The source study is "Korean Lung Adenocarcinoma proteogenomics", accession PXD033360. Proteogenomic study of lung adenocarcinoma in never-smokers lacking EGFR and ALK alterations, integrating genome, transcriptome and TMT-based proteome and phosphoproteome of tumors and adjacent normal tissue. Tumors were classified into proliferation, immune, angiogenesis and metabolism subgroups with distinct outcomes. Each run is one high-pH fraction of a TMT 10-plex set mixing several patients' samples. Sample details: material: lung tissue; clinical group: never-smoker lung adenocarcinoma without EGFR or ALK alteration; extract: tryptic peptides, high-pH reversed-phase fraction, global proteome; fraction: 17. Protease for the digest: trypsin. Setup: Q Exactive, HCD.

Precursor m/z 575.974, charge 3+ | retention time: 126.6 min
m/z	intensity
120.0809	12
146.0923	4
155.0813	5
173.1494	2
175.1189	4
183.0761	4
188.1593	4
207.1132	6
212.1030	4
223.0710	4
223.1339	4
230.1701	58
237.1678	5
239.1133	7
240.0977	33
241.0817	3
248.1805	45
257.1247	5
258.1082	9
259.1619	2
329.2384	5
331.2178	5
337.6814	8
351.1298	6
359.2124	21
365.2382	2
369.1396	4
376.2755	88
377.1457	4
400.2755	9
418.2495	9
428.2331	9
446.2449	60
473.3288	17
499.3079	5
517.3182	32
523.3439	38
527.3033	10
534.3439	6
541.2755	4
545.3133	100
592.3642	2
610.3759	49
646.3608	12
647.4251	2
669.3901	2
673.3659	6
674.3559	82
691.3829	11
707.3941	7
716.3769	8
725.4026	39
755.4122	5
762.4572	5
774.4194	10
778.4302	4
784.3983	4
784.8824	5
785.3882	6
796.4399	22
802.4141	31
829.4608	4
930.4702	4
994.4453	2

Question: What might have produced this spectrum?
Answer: [+229.1629]-ESVEQQADSFK[+229.1629] (0.99)

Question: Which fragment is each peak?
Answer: imm F (120.0809) | cleaved tag (230.1701) | int EQ-H2O (240.0977) | int QQ (257.1247) | int EQ (258.1082) | a1 (331.2178) | b1 (359.2124) | y1 (376.2755) | a2 (418.2495) | b2-H2O (428.2331) | b2 (446.2449) | a3 (517.3182) | y2 (523.3439) | b3-H2O (527.3033) | b3 (545.3133) | y3-H2O (592.3642) | y3 (610.3759) | a4 (646.3608) | b4 (674.3559) | y4-H2O (707.3941) | y4 (725.4026) | a5 (774.4194) | y5-H2O (778.4302) | b5-H2O (784.3983) | b5-NH3 (785.3882) | y5 (796.4399) | b5 (802.4141) | b6 (930.4702)

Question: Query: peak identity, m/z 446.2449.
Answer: You are looking at b2 at m/z 446.2449, which corresponds to the first 2 residues (ES), charge 1+.